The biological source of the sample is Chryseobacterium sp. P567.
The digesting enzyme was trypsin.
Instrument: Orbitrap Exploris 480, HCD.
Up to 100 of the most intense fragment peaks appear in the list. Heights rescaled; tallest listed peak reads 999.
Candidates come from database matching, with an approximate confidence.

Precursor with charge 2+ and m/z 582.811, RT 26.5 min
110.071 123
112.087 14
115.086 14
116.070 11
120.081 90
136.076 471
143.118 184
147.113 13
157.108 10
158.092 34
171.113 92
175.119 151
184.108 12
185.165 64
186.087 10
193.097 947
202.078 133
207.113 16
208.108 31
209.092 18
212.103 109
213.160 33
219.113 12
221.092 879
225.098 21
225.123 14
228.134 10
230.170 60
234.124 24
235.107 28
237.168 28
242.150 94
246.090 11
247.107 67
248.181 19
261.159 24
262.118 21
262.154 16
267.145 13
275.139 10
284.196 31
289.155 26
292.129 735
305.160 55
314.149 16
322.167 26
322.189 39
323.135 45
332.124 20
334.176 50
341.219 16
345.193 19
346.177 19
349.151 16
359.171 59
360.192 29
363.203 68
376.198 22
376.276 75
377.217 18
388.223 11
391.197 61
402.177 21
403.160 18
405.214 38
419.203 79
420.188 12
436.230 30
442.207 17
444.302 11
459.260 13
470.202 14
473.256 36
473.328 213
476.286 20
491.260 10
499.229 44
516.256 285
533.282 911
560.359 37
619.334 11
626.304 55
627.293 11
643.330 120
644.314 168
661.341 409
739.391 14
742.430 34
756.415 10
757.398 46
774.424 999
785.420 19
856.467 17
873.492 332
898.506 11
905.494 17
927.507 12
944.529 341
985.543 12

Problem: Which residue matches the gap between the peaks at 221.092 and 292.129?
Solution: The difference is 71.037, which corresponds to alanine (A), residue mass 71.037.

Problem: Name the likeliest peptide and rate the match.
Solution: GYAVLQPNFR - firm

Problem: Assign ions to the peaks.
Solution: immonium R-NH3 (112.087), immonium F (120.081), immonium Y (136.076), internal-AV-CO (143.118), y1-H2O (157.108), y1-NH3 (158.092), internal-AV (171.113), y1 (175.119), internal-PN-CO (184.108), internal-VL-CO (185.165), a2 (193.097), internal-YA-CO (207.113), internal-PN (212.103), internal-VL (213.160), b2 (221.092), internal-NF-CO (234.124), internal-YA (235.107), internal-LQ (242.150), internal-NF (262.118), internal-AVL (284.196), b3 (292.129), y2-NH3 (305.160), y2 (322.189), internal-YAV (334.176), internal-VLQ (341.219), internal-PNF (359.171), a4 (363.203), b4 (391.197), y3-NH3 (419.203), y3 (436.230), y4-NH3 (516.256), y4 (533.282), y5-NH3 (644.314), y5 (661.341), y6-NH3 (757.398), y6 (774.424), y7-NH3 (856.467), y7 (873.492), y8-NH3 (927.507), y8 (944.529)

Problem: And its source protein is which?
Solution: S9 family peptidase (EG352_03905, A0AAD1DU49, Chryseobacterium indologenes), residues 436 to 445 (not unique: other genes encoding it, 2).

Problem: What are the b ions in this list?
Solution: b2, b3 and b4.

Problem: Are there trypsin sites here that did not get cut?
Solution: Zero missed sites.

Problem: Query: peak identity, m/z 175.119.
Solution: The ion y1 accounts for m/z 175.119: the last residue (R), charge 1+.